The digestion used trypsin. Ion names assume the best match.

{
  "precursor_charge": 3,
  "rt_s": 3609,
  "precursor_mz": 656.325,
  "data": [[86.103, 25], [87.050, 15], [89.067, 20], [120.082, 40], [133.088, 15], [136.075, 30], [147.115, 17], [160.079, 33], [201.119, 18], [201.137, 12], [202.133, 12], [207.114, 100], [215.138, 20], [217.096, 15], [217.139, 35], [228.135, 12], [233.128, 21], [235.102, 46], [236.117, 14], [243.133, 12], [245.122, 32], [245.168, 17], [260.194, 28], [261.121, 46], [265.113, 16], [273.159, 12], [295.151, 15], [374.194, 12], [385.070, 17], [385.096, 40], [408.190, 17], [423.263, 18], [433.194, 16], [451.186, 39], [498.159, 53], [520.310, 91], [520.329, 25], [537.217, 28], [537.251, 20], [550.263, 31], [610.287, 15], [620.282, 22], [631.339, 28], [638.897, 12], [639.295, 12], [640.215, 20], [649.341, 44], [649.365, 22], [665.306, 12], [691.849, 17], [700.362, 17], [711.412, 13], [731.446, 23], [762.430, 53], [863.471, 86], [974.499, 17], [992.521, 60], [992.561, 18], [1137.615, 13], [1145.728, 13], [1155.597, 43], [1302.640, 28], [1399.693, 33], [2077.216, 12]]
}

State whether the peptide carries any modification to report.
No reportable modification.

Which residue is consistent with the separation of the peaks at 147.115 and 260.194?
Taking the difference yields 113.079, in agreement with leucine or isoleucine (L/I), residue mass 113.084.

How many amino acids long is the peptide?
16 residues in total.

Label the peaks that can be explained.
147.115 y1, 260.194 y2, 423.263 y3, 520.310 y4, 649.365 y5, 762.430 y6, 863.471 y7, 992.521 y8, 1155.597 y9, 1302.640 y10, 1399.693 y11, 700.362 y11 2+, 235.102 b2, 631.339 y5-H2O, 974.499 y8-H2O, 691.849 y11-NH3 2+, 217.096 b2-H2O, 451.186 b4-H2O, 550.263 b5-H2O, 207.114 a2, 215.138 int. TI, 233.128 int. PY-CO, 243.133 int. IE, 261.121 int. PY, 408.190 int. PFY, 120.082 imm(F), 136.075 imm(Y)

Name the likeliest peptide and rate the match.
SFFSVPFYETIEPYLK
ID confidence: very high

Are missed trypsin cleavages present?
None were missed.

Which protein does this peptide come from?
L-seryl-tRNA(Sec) selenium transferase (selA, A0A6F8ES64, Helicobacter pylori), residues 35 to 50.